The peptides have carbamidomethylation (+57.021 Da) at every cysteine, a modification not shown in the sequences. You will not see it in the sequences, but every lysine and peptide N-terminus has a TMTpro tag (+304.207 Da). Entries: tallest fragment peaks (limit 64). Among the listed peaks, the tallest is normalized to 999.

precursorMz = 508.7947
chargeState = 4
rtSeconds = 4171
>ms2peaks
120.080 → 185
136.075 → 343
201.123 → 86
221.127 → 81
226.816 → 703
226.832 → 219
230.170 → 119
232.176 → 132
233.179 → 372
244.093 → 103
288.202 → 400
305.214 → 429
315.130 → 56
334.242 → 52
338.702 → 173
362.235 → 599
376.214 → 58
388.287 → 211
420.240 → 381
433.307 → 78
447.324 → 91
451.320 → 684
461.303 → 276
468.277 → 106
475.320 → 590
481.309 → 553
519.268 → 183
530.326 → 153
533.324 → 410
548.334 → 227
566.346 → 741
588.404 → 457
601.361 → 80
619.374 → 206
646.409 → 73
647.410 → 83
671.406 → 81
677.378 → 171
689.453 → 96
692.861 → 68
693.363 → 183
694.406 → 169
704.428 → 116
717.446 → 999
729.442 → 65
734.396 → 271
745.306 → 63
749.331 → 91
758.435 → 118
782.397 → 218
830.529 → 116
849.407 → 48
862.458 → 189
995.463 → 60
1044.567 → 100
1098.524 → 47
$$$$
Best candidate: GVSADQISIVSYGK, 99%
Molecular formula: C78[13C]14H152N18[15N]4O28 | Precursor error: -0.0 ppm | Matched intensity: 30% | Bond coverage: 9 of 13 | Measured neutral mass: 2031.150 Da | Order taken from the database: I7-V10, Y12-G13
Labelled peaks:
| m/z | ion |
|---|---|
| 136.075 | Imm-Y |
| 305.214 | cleaved tag |
| 315.130 | int. ADQ |
| 334.242 | a1 |
| 362.235 | b1 |
| 433.307 | a2 |
| 451.320 | y1 |
| 461.303 | b2 |
| 530.326 | b3-H2O |
| 548.334 | b3 |
| 601.361 | b4-H2O |
| 619.374 | b4 |
| 671.406 | y3 |
| 734.396 | b5 |
| 758.435 | y4 |
| 862.458 | b6 |
| 1044.567 | b8-H2O |

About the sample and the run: The peptides result from digestion with trypsin. Instrument: Orbitrap Fusion Lumos.